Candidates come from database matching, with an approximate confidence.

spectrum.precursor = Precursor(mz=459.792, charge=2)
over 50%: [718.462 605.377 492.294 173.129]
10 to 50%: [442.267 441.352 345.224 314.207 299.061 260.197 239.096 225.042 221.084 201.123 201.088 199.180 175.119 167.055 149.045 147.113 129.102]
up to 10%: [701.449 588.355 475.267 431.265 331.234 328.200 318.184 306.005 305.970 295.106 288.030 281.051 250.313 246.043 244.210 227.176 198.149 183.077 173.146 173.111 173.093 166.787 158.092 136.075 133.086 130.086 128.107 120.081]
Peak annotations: 175.119 -> y1 +R, 345.224 -> y3 +GL, 492.294 -> y4 +F, 605.377 -> y5 +L, 718.462 -> y6 +I, 201.123 -> b2 +SL, 314.207 -> b3 +I, 158.092 -> y1-17, 328.200 -> y3-17, 475.267 -> y4-17, 588.355 -> y5-17, 173.129 -> a2, 199.180 -> int. LI-28, 227.176 -> int. LI, 318.184 -> int. LFG, 431.265 -> int. ILFG, 120.081 -> imm. F
Rank 1: SLILFGLR
Posterior probability: 99%
PTMs: none
Chemical formula: C44H75N11O10
Intensity explained: 59%
From protein: Hydroxylamine reductase (hcp, Q185V5)
Residues whose order the peaks leave open: S1-L2, G6-L7

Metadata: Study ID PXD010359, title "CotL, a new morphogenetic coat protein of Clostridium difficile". The sample comes from Clostridioides difficile 630. Sample conditions: strain: 630; material: spores; extract: total spore proteins, urea 8 M. Cleavage enzyme: trypsin. Measured on Q Exactive HF (HCD).